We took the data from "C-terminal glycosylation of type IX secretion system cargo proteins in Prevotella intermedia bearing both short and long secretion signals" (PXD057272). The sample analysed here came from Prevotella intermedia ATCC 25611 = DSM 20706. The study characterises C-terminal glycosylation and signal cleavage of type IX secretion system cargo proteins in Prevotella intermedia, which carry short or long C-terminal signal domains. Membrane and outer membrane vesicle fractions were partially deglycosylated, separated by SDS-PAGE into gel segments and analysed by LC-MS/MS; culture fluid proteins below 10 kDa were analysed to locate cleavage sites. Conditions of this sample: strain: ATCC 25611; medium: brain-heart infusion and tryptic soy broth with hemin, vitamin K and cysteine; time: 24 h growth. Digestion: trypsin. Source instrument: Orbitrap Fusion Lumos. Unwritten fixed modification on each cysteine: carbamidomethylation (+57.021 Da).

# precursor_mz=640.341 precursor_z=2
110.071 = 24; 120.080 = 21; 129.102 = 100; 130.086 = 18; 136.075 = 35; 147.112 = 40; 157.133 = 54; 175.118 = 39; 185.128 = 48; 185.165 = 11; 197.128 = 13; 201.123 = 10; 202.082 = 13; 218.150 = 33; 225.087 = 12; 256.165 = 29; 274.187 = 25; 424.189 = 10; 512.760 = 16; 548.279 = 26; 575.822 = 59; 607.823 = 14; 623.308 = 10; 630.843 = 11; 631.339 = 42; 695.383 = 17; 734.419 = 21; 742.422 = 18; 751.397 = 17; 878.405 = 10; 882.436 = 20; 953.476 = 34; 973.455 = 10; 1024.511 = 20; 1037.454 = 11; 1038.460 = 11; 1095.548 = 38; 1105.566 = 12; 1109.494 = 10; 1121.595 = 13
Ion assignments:
129.102	y1-H2O
157.133	a2
185.128	b2
631.339	p-H2O^2
147.112	y1
1095.548	y10
953.476	y8
218.150	y2
256.165	b3
548.279	y10^2
120.080	imm F
1024.511	y9
882.436	y7
130.086	y1-NH3
751.397	y6
512.760	y9^2
623.308	y5
201.123	y2-NH3
Possible sequences:
1. ALAAAMKEFEAK (confidence 0.99)
PTMs: none
Molecular formula: C57H94N14O17S
Precursor neutral mass: 1278.667 Da
Order not shown by the fragments: A1-L2, E8-E10